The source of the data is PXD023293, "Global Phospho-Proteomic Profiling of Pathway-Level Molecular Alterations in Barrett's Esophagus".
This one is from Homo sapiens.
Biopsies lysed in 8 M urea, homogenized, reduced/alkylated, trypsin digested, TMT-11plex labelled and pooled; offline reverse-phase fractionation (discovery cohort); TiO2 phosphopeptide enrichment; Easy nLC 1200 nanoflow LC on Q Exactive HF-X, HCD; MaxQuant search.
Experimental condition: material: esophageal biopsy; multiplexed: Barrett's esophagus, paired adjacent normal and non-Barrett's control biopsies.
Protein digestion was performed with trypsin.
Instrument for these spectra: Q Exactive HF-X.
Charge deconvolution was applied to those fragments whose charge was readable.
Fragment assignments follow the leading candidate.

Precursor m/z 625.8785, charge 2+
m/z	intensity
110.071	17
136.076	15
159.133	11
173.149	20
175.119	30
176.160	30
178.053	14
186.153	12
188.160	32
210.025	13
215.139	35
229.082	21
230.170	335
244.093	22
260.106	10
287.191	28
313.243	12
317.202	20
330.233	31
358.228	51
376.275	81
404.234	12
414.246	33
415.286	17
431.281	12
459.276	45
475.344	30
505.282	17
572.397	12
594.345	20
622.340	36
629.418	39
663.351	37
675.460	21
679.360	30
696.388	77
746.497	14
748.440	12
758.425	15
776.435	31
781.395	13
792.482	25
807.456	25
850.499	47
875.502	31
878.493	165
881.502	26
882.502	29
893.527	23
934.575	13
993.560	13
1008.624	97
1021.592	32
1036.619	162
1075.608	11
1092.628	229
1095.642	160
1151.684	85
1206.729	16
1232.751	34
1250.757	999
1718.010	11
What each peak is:
- 215.14: y2+
- 572.40: y3+
- 629.42: y4+
- 792.48: y5+
- 893.53: y6+
- 287.19: b1+
- 358.23: b2+
- 459.28: b3+
- 622.34: b4+
- 679.36: b5+
- 1036.62: b6+
- 330.23: a2+
- 431.28: a3+
- 594.35: a4+
- 1008.62: a6+
- 1250.76: parent+
- 136.08: immonium Y
- 230.17: intact tag
Best hit: (+229.16)-GATYGK(+229.16)PV (0.99)
Mods: a TMT 6/10/11-plex tag on the N-terminus and a TMT 6/10/11-plex tag on K6 | Formula: C52[13C]8H97N11[15N]2O15 | Error: -0.9 ppm | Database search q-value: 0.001 | Protein match: Large ribosomal subunit protein eL15 (RPL15, P61313) | Species: Homo sapiens | Neutral mass: 1249.742 Da | Peptide ends: one end was not made by the enzyme | Residues whose order the peaks leave open: P7-V8